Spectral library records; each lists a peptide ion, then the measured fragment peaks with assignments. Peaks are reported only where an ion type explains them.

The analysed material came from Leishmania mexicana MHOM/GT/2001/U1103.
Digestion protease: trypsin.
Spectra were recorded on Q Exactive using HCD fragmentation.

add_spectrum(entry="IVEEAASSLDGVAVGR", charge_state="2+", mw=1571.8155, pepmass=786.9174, msms=[(185.165,55,"a2"),(201.086,5,"int(EA)"),(201.123,19,"int(SL)"),(213.159,34,"b2"),(229.118,14,"int(VE)"),(231.098,13,"int(EE-CO)"),(232.140,19,"y2"),(241.081,13,"int(EE-H2O)"),(259.092,17,"int(EE)"),(272.123,5,"int(EAA)"),(312.119,16,"int(EEA-H2O)"),(330.129,22,"int(EEA)"),(331.207,6,"y3"),(342.204,12,"b3"),(358.161,12,"int(VEE)"),(402.247,20,"y4"),(558.335,100,"y6"),(673.362,19,"y7"),(873.478,32,"y9"),(960.512,50,"y10"),(1031.547,45,"y11"),(1102.582,35,"y12"),(1231.627,19,"y13"),(1232.638,25,"y13+i")])
Certainty: 99%

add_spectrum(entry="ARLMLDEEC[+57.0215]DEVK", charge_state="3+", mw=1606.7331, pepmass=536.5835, msms=[(211.120,36,"b2-NH3"),(228.147,27,"b2"),(246.181,30,"y2"),(313.235,12,"a3"),(324.202,17,"b3-NH3"),(341.229,32,"b3"),(357.214,19,"y3-H2O"),(375.224,10,"y3"),(387.097,20,"int(EC[+57.0215]D-H2O)"),(405.108,54,"int(EC[+57.0215]D)"),(444.276,51,"a4"),(472.271,99,"b4"),(490.252,23,"y4"),(534.150,7,"int(DEEC[+57.0215])"),(585.351,25,"b5"),(650.281,45,"y5"),(700.381,100,"b6"),(761.312,11,"y6-H2O"),(779.324,23,"y6"),(801.432,16,"a7"),(829.425,29,"b7"),(908.366,8,"y7")])
Certainty: 99%

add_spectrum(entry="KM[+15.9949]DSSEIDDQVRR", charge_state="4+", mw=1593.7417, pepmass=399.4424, msms=[(185.056,21,"int(DS-H2O)"),(203.066,11,"int(DS)"),(212.139,27,"b2-CH4SO"),(231.061,12,"int(DD)"),(244.092,11,"int(DQ)"),(256.176,14,"int(VR)"),(263.069,19,"int(M[+15.9949]D)"),(271.162,17,"y4-NH3(2+)"),(276.136,11,"b2"),(279.677,92,"y4(2+)"),(314.193,35,"y2-NH3"),(327.166,10,"b3-CH4SO"),(337.190,89,"y5(2+)"),(359.122,13,"int(DDQ)"),(386.195,13,"y6-NH3(2+)"),(391.166,16,"b3"),(394.704,100,"y6(2+)"),(413.264,29,"y3-NH3"),(414.200,13,"b4-CH4SO"),(451.246,64,"y7(2+)"),(460.187,13,"b4-H2O"),(478.194,17,"b4"),(501.229,12,"b5-CH4SO"),(506.763,25,"y8-H2O(2+)"),(515.767,15,"y8(2+)"),(541.321,27,"y4-NH3"),(547.216,17,"b5-H2O"),(565.228,16,"b5"),(656.348,20,"y5-NH3"),(694.268,12,"b6"),(771.374,43,"y6-NH3")])
Certainty: 99%

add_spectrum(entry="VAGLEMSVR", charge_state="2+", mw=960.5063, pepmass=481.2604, msms=[(187.108,2,"int(SV)"),(215.138,2,"int(LE-CO)"),(219.081,1,"int(MS)"),(228.134,24,"b3"),(242.149,5,"int(AGL)"),(243.134,4,"int(LE)"),(257.160,7,"y2-NH3"),(261.089,1,"int(EM)"),(274.188,4,"y2"),(300.158,9,"int(GLE)"),(313.223,4,"a4"),(330.111,4,"int(EMS-H2O)"),(341.219,2,"b4"),(344.193,8,"y3-NH3"),(348.124,1,"int(EMS)"),(361.219,14,"y3"),(371.192,4,"int(AGLE)"),(475.233,7,"y4-NH3"),(492.260,48,"y4"),(603.290,6,"y5-H2O"),(621.301,55,"y5"),(734.385,13,"y6"),(773.395,4,"y7-H2O"),(774.384,5,"y7-NH3"),(791.408,100,"y7"),(862.445,69,"y8")])
Certainty: 99%

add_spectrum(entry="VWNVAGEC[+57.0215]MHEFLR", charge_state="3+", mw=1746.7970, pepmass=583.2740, msms=[(186.124,83,"int(NV-CO)"),(187.071,9,"int(GE)"),(214.118,36,"int(NV)"),(258.108,10,"int(AGE)"),(258.160,66,"a2"),(267.109,14,"int(HE)"),(269.105,8,"int(MH)"),(271.176,9,"y2-NH3"),(285.155,12,"int(NVA)"),(286.155,50,"b2"),(288.203,16,"y2"),(290.080,9,"int(EC[+57.0215])"),(301.129,32,"int(WN)"),(347.102,18,"int(GEC[+57.0215])"),(351.190,15,"y5(2+)"),(396.167,7,"int(HEF-H2O)"),(398.148,7,"int(MHE)"),(400.197,23,"b3"),(414.178,8,"int(HEF)"),(429.136,8,"int(C[+57.0215]MH)"),(435.271,51,"y3"),(496.725,14,"y7(2+)"),(546.306,11,"y4-H2O"),(552.241,12,"y8-H2O(2+)"),(558.177,8,"int(EC[+57.0215]MH)"),(564.313,69,"y4"),(589.758,20,"y9(2+)"),(625.275,20,"y10(2+)"),(684.346,10,"y5-NH3"),(701.373,100,"y5"),(832.413,55,"y6"),(992.443,59,"y7"),(1121.488,15,"y8"),(1161.490,7,"y9-NH3"),(1178.508,75,"y9"),(1232.515,7,"y10-NH3"),(1249.545,85,"y10")])
Certainty: 99%

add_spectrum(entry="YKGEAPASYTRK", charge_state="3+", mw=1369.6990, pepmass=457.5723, msms=[(187.071,46,"int(GE)"),(258.108,9,"int(GEA)"),(292.165,8,"b2"),(386.204,28,"int(KGEA)"),(404.260,27,"y3"),(549.267,37,"b5"),(567.325,44,"y4"),(654.353,100,"y5"),(707.387,13,"y6-H2O"),(725.395,63,"y6"),(822.446,40,"y7")])
Certainty: 99%